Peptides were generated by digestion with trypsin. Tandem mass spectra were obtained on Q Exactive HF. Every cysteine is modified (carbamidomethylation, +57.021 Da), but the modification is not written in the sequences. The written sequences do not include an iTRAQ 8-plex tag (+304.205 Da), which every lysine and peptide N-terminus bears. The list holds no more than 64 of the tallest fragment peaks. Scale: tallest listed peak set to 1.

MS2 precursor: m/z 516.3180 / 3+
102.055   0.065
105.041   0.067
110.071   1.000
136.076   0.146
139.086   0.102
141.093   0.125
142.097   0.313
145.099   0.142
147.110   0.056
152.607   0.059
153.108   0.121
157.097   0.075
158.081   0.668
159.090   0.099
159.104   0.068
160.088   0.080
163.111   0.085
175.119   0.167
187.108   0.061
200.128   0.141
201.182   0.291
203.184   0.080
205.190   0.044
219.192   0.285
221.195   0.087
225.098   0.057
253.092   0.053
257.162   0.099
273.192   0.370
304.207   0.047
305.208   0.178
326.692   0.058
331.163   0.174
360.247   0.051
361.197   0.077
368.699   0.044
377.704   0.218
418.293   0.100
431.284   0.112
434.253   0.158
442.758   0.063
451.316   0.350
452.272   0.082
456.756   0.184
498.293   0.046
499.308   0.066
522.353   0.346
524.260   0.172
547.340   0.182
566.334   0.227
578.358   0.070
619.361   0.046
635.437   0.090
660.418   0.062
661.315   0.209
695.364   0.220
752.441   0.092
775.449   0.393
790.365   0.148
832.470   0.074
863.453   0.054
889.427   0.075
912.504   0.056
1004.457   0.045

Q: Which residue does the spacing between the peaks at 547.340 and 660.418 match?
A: With a residue mass of 113.084, leucine or isoleucine (L/I) matches the gap of 113.078.

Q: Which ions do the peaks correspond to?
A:
451.316,y1 +K
522.353,y2 +A
635.437,y3 +I
434.253,b1 +E
547.340,b2 +L
660.418,b3 +I
775.449,b4 +D
912.504,b5 +H
456.756,b5++
102.055,immonium E
110.071,immonium H

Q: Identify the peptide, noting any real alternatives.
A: ELIDHIAK 99%

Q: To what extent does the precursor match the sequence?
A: Since the calculated m/z is 516.3186, the error works out to -1.2 ppm.

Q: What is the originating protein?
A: Cytochrome P450 2J3 (C7M84_007246, A0A423TCP3), residues 152 to 159.